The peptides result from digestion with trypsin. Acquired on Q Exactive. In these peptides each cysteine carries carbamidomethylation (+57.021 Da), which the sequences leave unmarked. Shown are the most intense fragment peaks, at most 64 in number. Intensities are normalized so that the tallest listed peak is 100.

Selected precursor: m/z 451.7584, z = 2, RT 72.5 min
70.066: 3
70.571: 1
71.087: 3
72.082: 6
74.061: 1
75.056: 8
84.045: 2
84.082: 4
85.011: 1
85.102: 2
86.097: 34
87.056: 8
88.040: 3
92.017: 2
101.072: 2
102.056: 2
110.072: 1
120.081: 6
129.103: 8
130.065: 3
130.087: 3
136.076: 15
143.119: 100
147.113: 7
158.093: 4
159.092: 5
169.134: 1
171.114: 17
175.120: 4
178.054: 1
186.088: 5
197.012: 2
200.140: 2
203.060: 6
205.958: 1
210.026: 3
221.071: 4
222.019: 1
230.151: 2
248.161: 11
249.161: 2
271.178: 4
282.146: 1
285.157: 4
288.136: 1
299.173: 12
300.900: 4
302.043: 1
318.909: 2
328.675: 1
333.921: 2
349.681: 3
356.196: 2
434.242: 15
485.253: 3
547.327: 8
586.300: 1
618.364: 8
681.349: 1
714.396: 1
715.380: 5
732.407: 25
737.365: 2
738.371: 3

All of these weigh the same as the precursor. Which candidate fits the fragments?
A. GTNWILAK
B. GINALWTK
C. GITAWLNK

Choose B, GINALWTK. Matched b and y ions: 1 for A, 9 for B and 3 for C.

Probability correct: 0.99
Peaks accounted for:
74.061 T immonium
84.082 K-NH3 immonium
86.097 L/I immonium
87.056 N immonium
129.103 y1-H2O
130.087 y1-NH3
143.119 a2
147.113 y1
158.093 int(NA-CO)
159.092 W immonium
171.114 b2
186.088 int(NA)
230.151 y2-H2O
248.161 y2
285.157 b3
288.136 int(WT)
299.173 int(INA)
356.196 b4
434.242 y3
485.253 int(NALW)
547.327 y4
618.364 y5
714.396 y6-H2O
715.380 y6-NH3
732.407 y6